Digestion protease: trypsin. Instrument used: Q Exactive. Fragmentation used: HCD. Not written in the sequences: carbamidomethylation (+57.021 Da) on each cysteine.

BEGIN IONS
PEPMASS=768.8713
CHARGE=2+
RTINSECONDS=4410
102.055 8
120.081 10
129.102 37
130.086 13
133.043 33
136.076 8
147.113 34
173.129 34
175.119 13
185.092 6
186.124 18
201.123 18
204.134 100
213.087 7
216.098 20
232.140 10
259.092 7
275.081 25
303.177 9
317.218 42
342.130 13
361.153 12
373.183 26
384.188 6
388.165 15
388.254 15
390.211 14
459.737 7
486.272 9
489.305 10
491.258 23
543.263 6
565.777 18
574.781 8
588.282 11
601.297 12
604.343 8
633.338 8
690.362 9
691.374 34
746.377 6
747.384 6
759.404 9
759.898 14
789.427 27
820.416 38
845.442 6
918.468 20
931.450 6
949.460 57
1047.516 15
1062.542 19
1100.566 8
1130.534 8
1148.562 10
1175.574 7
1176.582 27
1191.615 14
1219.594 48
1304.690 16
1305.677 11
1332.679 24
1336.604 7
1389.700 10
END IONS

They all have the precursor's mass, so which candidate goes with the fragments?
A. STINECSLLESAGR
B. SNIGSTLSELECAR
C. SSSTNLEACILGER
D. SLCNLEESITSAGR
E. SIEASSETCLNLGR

The peptide is SLCNLEESITSAGR (D).

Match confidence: near certain
Fragment ions: 102.055 = Imm-E; 133.043 = Imm-C(cam); 173.129 = a2; 175.119 = y1; 201.123 = b2; 216.098 = int. SAG; 232.140 = y2; 303.177 = y3; 361.153 = b3; 373.183 = y4-NH3; 388.165 = int. LCN; 390.211 = y4; 491.258 = y5; 588.282 = b5; 604.343 = y6; 691.374 = y7; 820.416 = y8; 931.450 = y9-H2O; 949.460 = y9; 1062.542 = y10; 1176.582 = y11; 1336.604 = y12
Apparently also in the isolation window: RTDIFGVEETAIGK (2+, m/z 768.41): 147.113 = y1; 204.134 = y2; 317.218 = y3; 388.254 = y4; 489.305 = y5; 633.338 = b5; 747.384 = y7; 789.427 = b7; 918.468 = b8; 1047.516 = b9; 1148.562 = b10; 1219.594 = b11; 1332.679 = b12; 1389.700 = b13